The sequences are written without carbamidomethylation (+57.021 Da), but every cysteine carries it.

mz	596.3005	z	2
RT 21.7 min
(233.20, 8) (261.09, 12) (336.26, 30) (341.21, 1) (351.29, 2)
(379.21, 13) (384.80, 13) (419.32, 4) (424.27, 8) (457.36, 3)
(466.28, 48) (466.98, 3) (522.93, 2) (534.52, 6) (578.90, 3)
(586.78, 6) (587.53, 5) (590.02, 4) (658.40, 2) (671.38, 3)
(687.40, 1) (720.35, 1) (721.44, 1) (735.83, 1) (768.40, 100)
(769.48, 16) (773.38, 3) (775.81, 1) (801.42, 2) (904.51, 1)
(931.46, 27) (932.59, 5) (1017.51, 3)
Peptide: FLYPHDMLR
Estimated probability: 99%
Other contenders: none in contention
Calculated mass: 1190.5906 Da
Share of listed intensity explained: 86%
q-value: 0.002
Source protein: Reflectin-like protein B1 (D3UA45)
Location: 97-105
Neutral mass: 1190.586 Da
Assigned peaks:
mz,ion
233.20,a2
261.09,b2
336.26,y5++
384.80,y6++
419.32,y3
424.27,b3
457.36,y7-H2O++
466.28,y7++
522.93,y8++
587.53,precursor-H2O++
658.40,b5
671.38,y5
768.40,y6
769.48,y6 isotope
773.38,b6
904.51,b7
931.46,y7
932.59,y7 isotope
1017.51,b8

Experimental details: The sample material stems from Doryteuthis pealeii. Sample conditions: extract: SDS-PAGE in-gel tryptic digest. The digest was prepared with trypsin. Tandem mass spectra were obtained on LTQ Orbitrap by means of CID fragmentation. Fragment masses are of low resolution, good to about 0.5 m/z.